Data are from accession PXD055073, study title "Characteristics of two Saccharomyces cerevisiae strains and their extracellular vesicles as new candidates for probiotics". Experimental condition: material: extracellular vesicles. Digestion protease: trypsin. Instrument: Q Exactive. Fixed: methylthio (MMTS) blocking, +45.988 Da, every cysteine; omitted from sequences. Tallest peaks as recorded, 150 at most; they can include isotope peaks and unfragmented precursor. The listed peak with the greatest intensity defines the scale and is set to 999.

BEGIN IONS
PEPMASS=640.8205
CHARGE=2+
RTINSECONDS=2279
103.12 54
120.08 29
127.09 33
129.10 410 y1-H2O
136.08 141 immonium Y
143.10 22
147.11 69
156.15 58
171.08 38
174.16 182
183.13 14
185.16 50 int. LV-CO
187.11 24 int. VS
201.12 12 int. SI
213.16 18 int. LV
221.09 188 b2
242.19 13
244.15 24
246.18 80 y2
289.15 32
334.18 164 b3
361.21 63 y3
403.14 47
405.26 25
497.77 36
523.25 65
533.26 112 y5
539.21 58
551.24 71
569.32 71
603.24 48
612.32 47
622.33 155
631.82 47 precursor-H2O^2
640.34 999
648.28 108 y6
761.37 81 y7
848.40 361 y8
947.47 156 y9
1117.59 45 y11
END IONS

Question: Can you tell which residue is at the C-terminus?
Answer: K (lysine).

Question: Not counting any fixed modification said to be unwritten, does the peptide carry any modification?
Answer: Yes (deamidation on N9).

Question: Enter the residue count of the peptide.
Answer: Number of residues: 12.

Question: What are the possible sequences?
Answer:
#1 YGLVSIDGN(deam)DVK [98%]

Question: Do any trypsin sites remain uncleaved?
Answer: There are none.

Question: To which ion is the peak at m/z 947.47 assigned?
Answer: The peak at m/z 947.47 is y9: the last 9 residues (VSIDGNDVK), charge 1+.

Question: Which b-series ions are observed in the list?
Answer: b2 and b3.